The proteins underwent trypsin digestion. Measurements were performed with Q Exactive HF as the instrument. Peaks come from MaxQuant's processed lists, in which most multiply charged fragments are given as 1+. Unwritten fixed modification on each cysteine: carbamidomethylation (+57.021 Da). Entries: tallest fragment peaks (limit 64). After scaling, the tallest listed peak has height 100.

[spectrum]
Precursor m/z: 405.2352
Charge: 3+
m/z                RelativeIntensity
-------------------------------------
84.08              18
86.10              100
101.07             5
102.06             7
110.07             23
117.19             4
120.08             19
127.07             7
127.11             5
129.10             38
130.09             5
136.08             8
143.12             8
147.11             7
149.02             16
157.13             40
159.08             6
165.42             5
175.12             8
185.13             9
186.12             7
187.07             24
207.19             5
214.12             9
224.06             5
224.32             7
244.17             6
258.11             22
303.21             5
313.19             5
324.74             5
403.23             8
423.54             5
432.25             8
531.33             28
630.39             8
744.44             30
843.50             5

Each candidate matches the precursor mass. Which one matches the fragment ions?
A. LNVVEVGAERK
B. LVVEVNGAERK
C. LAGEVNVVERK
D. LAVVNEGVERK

C, namely LAGEVNVVERK. Tally of matched b and y ions: 3 for A, 3 for B, 8 for C and 5 for D.

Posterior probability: 99%
Interpreted peaks: 147.11: y1 +K | 303.21: y2 +R | 432.25: y3 +E | 531.33: y4 +V | 630.39: y5 +V | 744.44: y6 +N | 843.50: y7 +V | 185.13: b2 +LA | 129.10: y1-H2O | 130.09: y1-NH3 | 157.13: a2 | 159.08: internal GE-CO | 186.12: internal VN-CO | 187.07: internal GE | 214.12: internal VN | 258.11: internal AGE | 84.08: K-NH3 immonium | 86.10: L/I immonium | 102.06: E immonium